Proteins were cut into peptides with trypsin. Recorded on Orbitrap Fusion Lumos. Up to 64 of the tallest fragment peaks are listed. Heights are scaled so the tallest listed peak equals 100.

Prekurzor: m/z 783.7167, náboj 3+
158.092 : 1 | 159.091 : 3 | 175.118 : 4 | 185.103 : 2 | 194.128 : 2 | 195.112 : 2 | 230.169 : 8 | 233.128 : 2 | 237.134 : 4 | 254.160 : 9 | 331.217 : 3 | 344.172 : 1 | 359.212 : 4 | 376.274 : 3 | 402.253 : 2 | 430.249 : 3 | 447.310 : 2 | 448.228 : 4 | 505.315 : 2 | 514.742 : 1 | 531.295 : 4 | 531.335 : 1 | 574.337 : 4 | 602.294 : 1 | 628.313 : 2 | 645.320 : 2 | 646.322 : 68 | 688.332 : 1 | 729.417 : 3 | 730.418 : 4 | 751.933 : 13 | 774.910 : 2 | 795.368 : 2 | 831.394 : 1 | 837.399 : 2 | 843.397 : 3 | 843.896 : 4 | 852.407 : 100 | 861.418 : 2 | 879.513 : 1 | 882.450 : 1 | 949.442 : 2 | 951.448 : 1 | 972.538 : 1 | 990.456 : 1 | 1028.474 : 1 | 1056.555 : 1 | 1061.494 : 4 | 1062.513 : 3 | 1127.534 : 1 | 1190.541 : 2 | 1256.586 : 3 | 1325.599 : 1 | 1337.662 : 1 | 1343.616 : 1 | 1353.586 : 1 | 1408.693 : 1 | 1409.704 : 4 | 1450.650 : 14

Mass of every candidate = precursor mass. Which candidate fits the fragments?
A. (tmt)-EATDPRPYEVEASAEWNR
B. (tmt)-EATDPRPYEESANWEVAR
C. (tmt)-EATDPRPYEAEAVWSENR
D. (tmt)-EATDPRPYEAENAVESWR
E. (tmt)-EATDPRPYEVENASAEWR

D - (tmt)-EATDPRPYEAENAVESWR.

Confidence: very high, 99%
Annotated peaks:
y1-NH3+: 158.092
immonium W: 159.091
y1+: 175.118
intact tag: 230.169
internal-PR: 254.160
a1+: 331.217
y2-NH3+: 344.172
b1+: 359.212
a2+: 402.253
b2+: 430.249
y3+: 448.228
b3+: 531.295
b4-H2O+: 628.313
b4+: 646.322
y13-NH3++: 795.368
b13++: 837.399
y14-NH3++: 843.896
y14++: 852.407
y7+: 861.418
b6-NH3+: 882.450
b15++: 951.448
y8+: 990.456
y9+: 1061.494
y10+: 1190.541
y12+: 1450.650